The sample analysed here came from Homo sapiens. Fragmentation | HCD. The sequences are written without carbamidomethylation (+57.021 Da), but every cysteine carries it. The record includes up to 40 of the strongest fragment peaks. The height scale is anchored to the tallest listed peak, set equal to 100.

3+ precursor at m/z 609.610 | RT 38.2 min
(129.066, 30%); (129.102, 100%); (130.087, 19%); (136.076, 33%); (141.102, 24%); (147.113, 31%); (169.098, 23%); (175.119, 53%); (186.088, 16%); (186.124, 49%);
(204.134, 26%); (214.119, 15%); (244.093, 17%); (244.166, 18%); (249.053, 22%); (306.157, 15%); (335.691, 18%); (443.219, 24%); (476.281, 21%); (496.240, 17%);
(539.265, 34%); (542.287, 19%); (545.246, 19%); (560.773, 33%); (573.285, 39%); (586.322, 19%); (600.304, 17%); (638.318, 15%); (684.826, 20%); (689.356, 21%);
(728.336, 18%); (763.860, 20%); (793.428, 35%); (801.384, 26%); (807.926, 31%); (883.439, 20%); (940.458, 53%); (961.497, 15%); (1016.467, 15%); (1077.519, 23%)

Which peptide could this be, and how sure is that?
GAGDASSGFHGGHFVHMR
Estimated probability: 99%

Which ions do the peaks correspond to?
b2+ (129.066) | y1+ (175.119) | b3+ (186.088) | int AGD (244.093) | y2+ (306.157) | y3+ (443.219) | y9++ (539.265) | y4+ (542.287) | y12++ (684.826) | y5+ (689.356) | y13++ (728.336) | y14++ (763.860) | y7+ (883.439) | y8+ (940.458) | y9+ (1077.519)

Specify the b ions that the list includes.
b2 and b3.

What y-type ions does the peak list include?
y1, y2, y3, y4, y5, y7, y8, y9, y12, y13 and y14.

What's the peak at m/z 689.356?
The signal at m/z 689.356 is annotated y5+: the last 5 residues (FVHMR), charge 1+.